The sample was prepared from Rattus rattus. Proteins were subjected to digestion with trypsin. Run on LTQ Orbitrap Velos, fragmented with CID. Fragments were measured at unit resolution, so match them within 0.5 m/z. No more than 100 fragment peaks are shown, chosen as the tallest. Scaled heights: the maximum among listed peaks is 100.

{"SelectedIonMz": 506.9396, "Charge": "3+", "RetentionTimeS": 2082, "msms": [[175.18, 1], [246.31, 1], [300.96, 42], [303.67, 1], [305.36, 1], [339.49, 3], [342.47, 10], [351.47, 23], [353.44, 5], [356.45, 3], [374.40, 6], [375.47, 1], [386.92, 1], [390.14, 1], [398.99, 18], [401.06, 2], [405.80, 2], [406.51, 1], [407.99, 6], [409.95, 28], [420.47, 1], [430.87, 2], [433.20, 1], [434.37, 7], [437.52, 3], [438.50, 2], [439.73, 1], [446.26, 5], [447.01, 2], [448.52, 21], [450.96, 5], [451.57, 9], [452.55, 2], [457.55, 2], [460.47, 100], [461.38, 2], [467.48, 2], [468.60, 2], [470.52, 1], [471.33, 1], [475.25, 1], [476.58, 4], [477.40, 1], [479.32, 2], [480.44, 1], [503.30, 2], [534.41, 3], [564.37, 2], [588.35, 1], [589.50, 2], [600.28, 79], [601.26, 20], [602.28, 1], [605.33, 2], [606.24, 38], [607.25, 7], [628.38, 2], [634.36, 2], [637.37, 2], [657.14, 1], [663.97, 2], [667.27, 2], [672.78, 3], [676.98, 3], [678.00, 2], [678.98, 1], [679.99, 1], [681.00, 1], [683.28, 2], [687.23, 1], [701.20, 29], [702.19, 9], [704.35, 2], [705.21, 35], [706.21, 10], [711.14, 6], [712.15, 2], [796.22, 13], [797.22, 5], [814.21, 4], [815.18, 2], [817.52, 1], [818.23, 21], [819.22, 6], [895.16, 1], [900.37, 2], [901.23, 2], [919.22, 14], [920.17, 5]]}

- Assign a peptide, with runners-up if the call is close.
  [+304.2054]-EGDVLTPEQAR
Confidence in the match: confident

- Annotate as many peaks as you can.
  300.96	y(5) 2+
342.47	y(6)-H2O 2+ or y(6)-NH3 2+
351.47	y(6) 2+
398.99	y(7)-H2O 2+ or y(7)-NH3 2+
409.95	b(5) 2+
448.52	y(8)-H2O 2+ or y(8)-NH3 2+
451.57	b(6)-H2O 2+ or b(6)-NH3 2+
460.47	b(6) 2+
503.30	y(4)
564.37	b(8)-H2O 2+
600.28	y(5)
601.26	y(5) isotope
606.24	b(3)
607.25	b(3) isotope
628.38	b(9)-H2O 2+
672.78	b(10) 2+
701.20	y(6)
702.19	y(6) isotope
705.21	b(4)
706.21	b(4) isotope
814.21	y(7)
815.18	y(7) isotope
818.23	b(5)
819.22	b(5) isotope
919.22	b(6)
920.17	b(6) isotope

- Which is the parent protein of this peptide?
  Ribosome assembly factor mrt4 (Mrto4, A6ITL7, Rattus norvegicus), residues 178 to 188.

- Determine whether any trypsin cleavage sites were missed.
  There are none.

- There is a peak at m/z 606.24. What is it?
  That peak, m/z 606.24, is b(3): the first 3 residues (EGD), charge 1+.